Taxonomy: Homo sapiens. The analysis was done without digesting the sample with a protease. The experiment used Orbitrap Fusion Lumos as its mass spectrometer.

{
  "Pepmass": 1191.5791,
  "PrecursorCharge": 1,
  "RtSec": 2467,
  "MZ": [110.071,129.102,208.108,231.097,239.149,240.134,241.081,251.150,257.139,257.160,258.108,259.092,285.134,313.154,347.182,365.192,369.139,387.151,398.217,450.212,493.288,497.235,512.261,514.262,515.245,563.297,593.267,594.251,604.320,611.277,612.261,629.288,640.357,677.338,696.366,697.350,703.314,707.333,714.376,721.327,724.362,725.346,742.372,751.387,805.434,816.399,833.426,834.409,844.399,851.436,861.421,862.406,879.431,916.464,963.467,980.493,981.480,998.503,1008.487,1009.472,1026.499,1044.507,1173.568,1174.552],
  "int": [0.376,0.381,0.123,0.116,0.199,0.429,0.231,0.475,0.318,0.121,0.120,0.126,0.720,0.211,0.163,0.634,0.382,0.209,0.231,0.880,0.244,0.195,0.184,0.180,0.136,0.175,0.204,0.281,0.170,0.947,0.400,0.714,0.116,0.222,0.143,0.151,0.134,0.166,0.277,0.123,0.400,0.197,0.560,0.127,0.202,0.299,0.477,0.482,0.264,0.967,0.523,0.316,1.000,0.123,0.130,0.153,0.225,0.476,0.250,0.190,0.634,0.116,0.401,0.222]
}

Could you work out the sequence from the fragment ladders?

The precursor's neutral mass is 1190.572 Da, given m/z 1191.5791 and charge 1+.

We read the y series from the C-terminus, starting from water plus a proton (19.018):
y2 313.154: +294.136 = a gap consistent with F + F
y3 450.212: +137.058 = H
y4 563.297: +113.085 = L/I
y5 677.338: +114.041 = N
y6 805.434: +128.096 = K
From the last y ion to the whole peptide (MH+): 386.15 = residues not identified by this step

b series, N-terminal residue first, counted from a proton (1.007):
b2 259.092: +258.085 = a gap consistent with E + E
b3 387.151: +128.059 = Q
b4 515.245: +128.094 = K
b5 629.288: +114.043 = N
b6 742.372: +113.084 = L/I
b7 879.431: +137.059 = H
b8 1026.499: +147.068 = F
Between the last b ion and the whole peptide (MH+ - H2O): 147.07 = F

So far the sequence reads [258.085 Da]QKNLHFF, with masses in place of the unread parts. I and L are not distinguished.

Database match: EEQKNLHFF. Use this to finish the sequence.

The gap of 258.085 is EE, calculated 258.085.
The whole peptide comes to 1190.572 Da, against 1190.572 measured.

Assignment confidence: 99%
Interpreted peaks: 313.154 [y2+]; 450.212 [y3+]; 563.297 [y4+]; 677.338 [y5+]; 805.434 [y6+]; 259.092 [b2+]; 387.151 [b3+]; 515.245 [b4+]; 629.288 [b5+]; 742.372 [b6+]; 879.431 [b7+]; 1026.499 [b8+]; 916.464 [y7-NH3+]; 497.235 [b4-H2O+]; 611.277 [b5-H2O+]; 612.261 [b5-NH3+]; 724.362 [b6-H2O+]; 725.346 [b6-NH3+]; 861.421 [b7-H2O+]; 862.406 [b7-NH3+]; 1008.487 [b8-H2O+]; 1009.472 [b8-NH3+]; 231.097 [a2+]; 714.376 [a6+]; 851.436 [a7+]; 998.503 [a8+]; 1173.568 [parent-H2O+]; 1174.552 [parent-NH3+]; 251.150 [int. LH]; 257.139 [int. HF-CO]; 257.160 [int. QK]; 258.108 [int. EQ]; 285.134 [int. HF]; 365.192 [int. NLH]; 398.217 [int. LHF]; 493.288 [int. KNLH]; 512.261 [int. NLHF]; 110.071 [Imm-H]